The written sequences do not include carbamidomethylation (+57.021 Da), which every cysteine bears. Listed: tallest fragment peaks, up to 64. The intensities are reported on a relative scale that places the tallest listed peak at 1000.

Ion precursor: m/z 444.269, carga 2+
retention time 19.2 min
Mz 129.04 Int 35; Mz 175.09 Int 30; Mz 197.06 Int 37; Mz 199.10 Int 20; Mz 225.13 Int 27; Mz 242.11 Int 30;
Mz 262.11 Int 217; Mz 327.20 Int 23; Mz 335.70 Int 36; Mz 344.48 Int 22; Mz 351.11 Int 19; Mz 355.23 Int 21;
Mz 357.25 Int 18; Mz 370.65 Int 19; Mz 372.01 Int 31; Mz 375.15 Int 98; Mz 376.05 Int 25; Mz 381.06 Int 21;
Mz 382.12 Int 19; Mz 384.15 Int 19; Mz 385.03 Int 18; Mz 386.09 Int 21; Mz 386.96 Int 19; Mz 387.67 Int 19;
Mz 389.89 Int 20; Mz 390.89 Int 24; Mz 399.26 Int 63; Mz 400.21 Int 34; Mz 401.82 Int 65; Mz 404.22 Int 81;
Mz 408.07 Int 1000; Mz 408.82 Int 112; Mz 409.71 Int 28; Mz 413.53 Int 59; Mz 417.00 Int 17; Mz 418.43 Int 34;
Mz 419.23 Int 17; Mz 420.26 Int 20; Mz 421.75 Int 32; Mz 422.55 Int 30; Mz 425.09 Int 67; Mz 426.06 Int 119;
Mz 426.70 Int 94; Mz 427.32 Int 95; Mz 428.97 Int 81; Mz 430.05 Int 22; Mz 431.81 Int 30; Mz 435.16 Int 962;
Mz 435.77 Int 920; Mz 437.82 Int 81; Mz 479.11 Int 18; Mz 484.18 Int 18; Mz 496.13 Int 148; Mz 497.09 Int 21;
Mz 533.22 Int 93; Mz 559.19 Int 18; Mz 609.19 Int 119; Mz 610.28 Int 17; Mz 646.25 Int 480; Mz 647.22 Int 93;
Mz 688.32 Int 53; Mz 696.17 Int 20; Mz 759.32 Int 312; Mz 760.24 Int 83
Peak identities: y1 +R = 175.09; y3 +TQ = 404.22; y4 +E = 533.22; y5 +I = 646.25; y6 +I = 759.32; b2 +KI = 242.11; b3 +I = 355.23; y3-18 = 386.09; b2-17 = 225.13; a3 = 327.20; precursor-18^2 = 435.16; y5 M+1 = 647.22; y6 M+1 = 760.24
Match: KIIETQR (prob. 0.95)
Formula: C38H70N12O12 | Calculated monoisotopic mass: 886.5236 Da | Matched intensity: 35% | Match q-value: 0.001 | Protein match: Putative reactive intermediate deaminase TdcF (tdcF, P0AGL2) | Species: Escherichia coli | Precursor neutral mass: 886.523 Da | Order not fixed by the main ion series: T5-Q6

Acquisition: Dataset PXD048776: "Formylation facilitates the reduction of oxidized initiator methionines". Sample species: Escherichia coli. The sample: method: C18 nanoLC, Orbitrap Fusion Lumos, positive mode, DDA CID. Proteolysis: trypsin. The method of fragmentation was CID. Fragment masses are of low resolution, good to about 0.5 m/z.